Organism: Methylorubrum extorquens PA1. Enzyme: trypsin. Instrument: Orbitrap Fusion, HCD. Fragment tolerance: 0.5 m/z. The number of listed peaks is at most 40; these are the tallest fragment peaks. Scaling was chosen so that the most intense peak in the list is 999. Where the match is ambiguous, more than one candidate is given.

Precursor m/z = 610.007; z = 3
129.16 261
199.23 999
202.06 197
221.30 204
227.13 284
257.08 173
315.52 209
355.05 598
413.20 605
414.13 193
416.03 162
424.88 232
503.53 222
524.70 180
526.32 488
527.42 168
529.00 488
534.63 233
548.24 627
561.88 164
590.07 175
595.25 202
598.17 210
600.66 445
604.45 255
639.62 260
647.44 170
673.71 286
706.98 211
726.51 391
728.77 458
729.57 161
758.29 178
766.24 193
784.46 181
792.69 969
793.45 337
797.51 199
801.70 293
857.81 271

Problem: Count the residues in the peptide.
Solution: 16 residues.

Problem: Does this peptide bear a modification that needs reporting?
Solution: No, there is none to report.

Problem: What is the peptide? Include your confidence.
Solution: LIQQGKFDTASLITHR [high, 99%]

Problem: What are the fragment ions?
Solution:
y3+ 413.20
y4+ 526.32
y5+ 639.62
y6+ 726.51
y7+ 797.51
y12++ 673.71
y14++ 801.70
y15++ 857.81
b2+ 227.13
b3+ 355.05
b11++ 595.25
a2+ 199.23
y3+ M+1 414.13
y4+ M+1 527.42

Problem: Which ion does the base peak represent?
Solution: The signal at m/z 199.23 is annotated a2+: the first 2 residues (LI), charge 1+, minus CO.